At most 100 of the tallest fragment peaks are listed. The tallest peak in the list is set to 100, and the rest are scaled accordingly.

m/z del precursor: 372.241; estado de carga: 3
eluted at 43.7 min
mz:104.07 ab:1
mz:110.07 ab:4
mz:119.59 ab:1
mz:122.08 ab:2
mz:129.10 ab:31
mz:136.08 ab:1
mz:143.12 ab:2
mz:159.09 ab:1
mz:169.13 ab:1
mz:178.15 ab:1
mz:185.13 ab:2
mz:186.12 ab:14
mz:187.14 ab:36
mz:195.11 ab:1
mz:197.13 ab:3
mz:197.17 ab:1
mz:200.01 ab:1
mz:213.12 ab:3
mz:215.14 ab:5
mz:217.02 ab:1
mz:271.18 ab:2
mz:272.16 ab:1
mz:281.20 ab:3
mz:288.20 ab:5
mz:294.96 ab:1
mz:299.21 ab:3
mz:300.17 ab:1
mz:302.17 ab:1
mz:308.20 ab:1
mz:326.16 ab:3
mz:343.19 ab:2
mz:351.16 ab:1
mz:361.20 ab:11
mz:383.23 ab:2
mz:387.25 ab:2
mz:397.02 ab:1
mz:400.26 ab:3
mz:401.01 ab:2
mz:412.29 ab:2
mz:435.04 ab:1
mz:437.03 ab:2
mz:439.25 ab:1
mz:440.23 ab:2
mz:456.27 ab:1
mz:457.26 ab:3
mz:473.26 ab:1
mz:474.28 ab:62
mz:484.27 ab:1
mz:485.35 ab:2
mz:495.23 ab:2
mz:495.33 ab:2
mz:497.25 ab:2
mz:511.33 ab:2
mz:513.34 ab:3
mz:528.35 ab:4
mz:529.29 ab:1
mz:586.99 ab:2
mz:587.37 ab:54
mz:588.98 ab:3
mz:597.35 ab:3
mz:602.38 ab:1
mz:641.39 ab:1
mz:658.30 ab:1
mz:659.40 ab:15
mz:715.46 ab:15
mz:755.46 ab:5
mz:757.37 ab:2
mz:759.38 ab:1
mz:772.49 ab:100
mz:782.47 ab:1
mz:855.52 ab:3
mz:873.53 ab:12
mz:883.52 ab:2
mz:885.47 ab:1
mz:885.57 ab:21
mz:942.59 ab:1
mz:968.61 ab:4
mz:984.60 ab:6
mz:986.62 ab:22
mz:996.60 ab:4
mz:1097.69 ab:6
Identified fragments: 159.09 [W immonium], 186.12 [internal GK], 187.14 [internal TL-CO], 197.13 [internal TL-H2O], 213.12 [b2-NH3], 215.14 [internal TL], 271.18 [y2-NH3], 272.16 [internal TLG], 288.20 [y2], 299.21 [internal LGK], 300.17 [internal LW], 343.19 [internal WR], 383.23 [b4-NH3], 400.26 [b4], 412.29 [internal LGKL], 456.27 [y3-H2O], 457.26 [y3-NH3], 474.28 [y3], 511.33 [b5-NH3], 528.35 [b5], 587.37 [y4], 715.46 [y5], 755.46 [y6-NH3], 772.49 [y6], 885.57 [y7], 968.61 [y8-H2O], 986.62 [y8]
Top hit: KTLGKLWRL
P(correct): 99%
Could also be: none
Modifications: none; Calculated monoisotopic mass: 1113.7022 Da; Explained intensity: 69%; Bond coverage: 7 of 8; Observed mass: 1113.701 Da

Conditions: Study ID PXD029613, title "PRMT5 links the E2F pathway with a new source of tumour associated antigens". Species: Homo sapiens. Sample details: strain: HCT116; material: colon cancer cells. Digestion enzyme: none used. Measured on Orbitrap Fusion Lumos.